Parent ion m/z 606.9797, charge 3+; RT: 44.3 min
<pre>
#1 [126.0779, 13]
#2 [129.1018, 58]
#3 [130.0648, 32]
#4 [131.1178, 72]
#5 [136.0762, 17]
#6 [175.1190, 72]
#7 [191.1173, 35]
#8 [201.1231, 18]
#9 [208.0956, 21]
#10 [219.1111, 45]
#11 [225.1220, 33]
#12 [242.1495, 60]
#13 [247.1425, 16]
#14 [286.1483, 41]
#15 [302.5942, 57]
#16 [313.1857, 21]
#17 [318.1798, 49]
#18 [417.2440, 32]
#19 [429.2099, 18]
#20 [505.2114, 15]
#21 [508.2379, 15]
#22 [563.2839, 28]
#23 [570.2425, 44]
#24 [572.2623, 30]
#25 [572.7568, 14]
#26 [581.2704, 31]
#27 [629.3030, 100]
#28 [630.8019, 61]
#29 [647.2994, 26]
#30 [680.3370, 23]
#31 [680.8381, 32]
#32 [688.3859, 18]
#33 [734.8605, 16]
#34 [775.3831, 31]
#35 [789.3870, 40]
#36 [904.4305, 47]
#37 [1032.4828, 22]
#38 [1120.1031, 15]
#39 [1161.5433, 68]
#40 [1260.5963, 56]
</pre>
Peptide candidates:
#1 LQAFVVEQEKDDLER: 99%
Modified residues: none
Precursor mass error: +0.7 ppm
Matched intensity: 62%
Bond coverage: 11 of 14
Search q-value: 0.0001
Protein: K Homology domain-containing protein (ASPBRDRAFT_249788, A0A1L9V1Q4)
Organism: Aspergillus brasiliensis
Marked peaks:
- 175.1190: y1
- 191.1173: internal-AF-CO
- 219.1111: internal-AF
- 225.1220: b2-NH3
- 242.1495: b2
- 247.1425: internal-FV
- 286.1483: y2-H2O
- 313.1857: b3
- 318.1798: internal-AFV
- 417.2440: y3
- 508.2379: y8-NH3 2+
- 572.2623: y9-H2O 2+
- 572.7568: y9-NH3 2+
- 581.2704: y9 2+
- 630.8019: y10 2+
- 647.2994: y5
- 680.3370: y11 2+
- 680.8381: y11 2+ isotope
- 775.3831: y6
- 789.3870: y13 2+
- 904.4305: y7
- 1032.4828: y8
- 1161.5433: y9
- 1260.5963: y10

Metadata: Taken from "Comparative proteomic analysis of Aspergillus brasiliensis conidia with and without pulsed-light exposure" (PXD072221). Species sampled: Aspergillus brasiliensis CBS 101740. Sample details: strain: CBS 101740; material: conidia; treatment: untreated control; dose: 0 J/cm2. Digestion enzyme: trypsin. Source instrument: Q Exactive HF.